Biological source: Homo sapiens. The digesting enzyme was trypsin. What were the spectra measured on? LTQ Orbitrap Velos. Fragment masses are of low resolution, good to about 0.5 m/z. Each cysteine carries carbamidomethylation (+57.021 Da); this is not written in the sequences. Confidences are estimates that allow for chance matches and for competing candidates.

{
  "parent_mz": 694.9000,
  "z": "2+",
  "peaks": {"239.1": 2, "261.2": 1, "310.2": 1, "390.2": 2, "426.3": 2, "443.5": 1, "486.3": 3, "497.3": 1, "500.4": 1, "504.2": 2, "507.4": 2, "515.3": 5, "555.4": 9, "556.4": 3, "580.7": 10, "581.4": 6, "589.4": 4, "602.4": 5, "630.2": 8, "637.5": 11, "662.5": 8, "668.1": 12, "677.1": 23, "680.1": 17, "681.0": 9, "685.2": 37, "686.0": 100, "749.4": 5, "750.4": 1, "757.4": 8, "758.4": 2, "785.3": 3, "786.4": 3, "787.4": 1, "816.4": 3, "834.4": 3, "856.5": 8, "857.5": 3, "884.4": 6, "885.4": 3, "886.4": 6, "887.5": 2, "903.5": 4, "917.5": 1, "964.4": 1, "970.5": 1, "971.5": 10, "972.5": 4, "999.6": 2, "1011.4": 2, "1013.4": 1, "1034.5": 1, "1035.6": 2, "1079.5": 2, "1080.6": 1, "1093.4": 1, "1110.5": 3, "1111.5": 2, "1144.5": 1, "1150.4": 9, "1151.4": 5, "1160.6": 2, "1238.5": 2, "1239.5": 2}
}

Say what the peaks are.
426.3 (y3); 555.4 (y4); 757.4 (y6); 856.5 (y7); 971.5 (y8); 486.3 (y8^2); 580.7 (y10^2); 834.4 (b8); 515.3 (b5-H2O); 816.4 (b8-H2O); 686.0 (parent-H2O^2); 556.4 (y4+i); 758.4 (y6+i); 857.5 (y7+i); 972.5 (y8+i)

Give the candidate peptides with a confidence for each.
EVGK[Label:2H(4)]DVSDEK[Label:2H(4)]LR[Label:13C(6)]
Assignment confidence: very high, 99%
Not ruled out: none

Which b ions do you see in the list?
b8.

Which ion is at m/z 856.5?
m/z 856.5, ion y7, the last 7 residues (VSDEKLR), charge 1+.

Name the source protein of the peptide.
Citrate synthase, mitochondrial (CS, O75390), residues 318 to 329.

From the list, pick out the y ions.
y3, y4, y6, y7, y8 and y10.